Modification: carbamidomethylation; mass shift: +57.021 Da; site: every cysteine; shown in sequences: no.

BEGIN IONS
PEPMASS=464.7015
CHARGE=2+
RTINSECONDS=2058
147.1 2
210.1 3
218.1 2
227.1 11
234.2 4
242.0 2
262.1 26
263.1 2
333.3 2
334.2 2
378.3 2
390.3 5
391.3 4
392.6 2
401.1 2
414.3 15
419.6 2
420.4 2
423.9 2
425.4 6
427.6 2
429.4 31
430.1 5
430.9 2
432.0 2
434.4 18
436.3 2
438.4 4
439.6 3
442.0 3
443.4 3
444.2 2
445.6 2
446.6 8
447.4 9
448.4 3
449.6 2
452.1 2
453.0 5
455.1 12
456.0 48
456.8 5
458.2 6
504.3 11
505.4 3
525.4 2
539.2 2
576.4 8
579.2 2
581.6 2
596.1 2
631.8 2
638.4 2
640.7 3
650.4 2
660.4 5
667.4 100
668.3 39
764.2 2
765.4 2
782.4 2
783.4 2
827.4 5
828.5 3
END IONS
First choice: TCYNGWK (almost certain)
Molecular formula: C41H57N11O12S | Calculated mass: 927.3909 Da | Precursor mass error: -2.6 ppm | Explained intensity: 56% | Backbone bonds with an ion: 6 of 6 | Measured neutral mass: 927.388 Da | Stretches of unproven order: none
Peak assignments: 234.2 = a2 | 262.1 = b2 | 333.3 = y2 | 390.3 = y3 | 414.3 = y6++ | 456.0 = parent-H2O++ | 504.3 = y4 | 505.4 = y4 isotope | 650.4 = y5-NH3 | 667.4 = y5 | 668.3 = y5 isotope | 765.4 = b6-NH3 | 782.4 = b6 | 827.4 = y6 | 828.5 = y6 isotope

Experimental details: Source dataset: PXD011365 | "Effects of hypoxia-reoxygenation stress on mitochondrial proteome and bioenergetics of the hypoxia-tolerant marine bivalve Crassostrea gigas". The sample analysed here came from Magallana gigas. Experimental condition: material: gill mitochondria; extract: phosphoprotein-enriched mitochondrial proteins. Proteins were proteolysed with trypsin. The method of fragmentation was CID. Fragment m/z values are accurate only to about 0.5.